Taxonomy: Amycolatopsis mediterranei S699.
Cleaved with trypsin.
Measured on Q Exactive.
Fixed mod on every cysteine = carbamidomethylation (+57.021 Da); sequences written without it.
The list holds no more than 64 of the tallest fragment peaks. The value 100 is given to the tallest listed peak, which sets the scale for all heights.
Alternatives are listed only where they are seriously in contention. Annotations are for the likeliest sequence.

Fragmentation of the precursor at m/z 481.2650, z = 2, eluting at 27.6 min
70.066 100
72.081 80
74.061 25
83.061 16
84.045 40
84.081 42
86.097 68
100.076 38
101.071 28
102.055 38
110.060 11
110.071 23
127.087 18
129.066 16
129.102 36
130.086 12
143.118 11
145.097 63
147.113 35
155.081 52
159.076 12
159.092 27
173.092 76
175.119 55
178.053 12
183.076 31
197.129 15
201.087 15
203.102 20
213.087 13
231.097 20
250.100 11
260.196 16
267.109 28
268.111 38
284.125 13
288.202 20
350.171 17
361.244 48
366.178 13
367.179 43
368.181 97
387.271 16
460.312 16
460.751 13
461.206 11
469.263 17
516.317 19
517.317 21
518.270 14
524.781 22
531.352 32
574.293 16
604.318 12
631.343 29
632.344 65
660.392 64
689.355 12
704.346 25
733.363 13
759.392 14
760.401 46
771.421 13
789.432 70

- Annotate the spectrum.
  y1	147.113
y2	260.196
y3	361.244
y4	460.312
y5	531.352
y6	660.392
y7	789.432
b2	173.092
y1-H2O	129.102
y1-NH3	130.086
y7-H2O	771.421
b2-H2O	155.081
b3-H2O	284.125
a2	145.097
imm. V	72.081
imm. T	74.061
imm. E-H2O	84.045
imm. K-NH3	84.081
imm. L/I	86.097
imm. E	102.055

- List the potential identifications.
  {"ATEEAVTLK": "99%"}